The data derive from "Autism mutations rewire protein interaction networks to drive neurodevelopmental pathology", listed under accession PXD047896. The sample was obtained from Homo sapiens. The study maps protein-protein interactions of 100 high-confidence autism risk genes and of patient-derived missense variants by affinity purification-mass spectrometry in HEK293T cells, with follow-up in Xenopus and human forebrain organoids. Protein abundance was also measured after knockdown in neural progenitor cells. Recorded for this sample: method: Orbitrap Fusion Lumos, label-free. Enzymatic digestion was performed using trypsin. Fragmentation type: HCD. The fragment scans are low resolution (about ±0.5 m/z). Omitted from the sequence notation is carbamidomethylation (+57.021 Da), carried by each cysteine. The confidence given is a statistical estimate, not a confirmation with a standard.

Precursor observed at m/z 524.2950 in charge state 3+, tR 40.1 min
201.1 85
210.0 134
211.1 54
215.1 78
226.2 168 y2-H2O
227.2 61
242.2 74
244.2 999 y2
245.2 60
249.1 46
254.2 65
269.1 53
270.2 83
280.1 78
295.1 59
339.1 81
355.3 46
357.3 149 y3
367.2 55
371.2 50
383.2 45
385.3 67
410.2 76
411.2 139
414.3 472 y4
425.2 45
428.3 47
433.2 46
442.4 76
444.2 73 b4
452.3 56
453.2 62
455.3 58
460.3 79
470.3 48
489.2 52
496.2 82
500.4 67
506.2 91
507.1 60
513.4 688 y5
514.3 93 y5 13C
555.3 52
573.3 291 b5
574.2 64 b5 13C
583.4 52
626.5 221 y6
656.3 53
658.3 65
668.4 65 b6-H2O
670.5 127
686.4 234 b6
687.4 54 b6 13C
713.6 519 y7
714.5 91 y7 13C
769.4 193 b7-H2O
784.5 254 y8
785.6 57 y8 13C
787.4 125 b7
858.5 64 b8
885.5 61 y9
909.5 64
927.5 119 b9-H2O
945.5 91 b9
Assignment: DAKEELTASLVGLPK - high, 99%
Modified residues: none | Molecular formula: C69H119N17O24 | Monoisotopic mass: 1569.8614 Da | Error: +1.1 ppm | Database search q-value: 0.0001 | Protein: A-kinase anchor protein 11 (AKAP11, Q9UKA4) | Position in protein: 1468-1482 | Precursor neutral mass: 1569.863 Da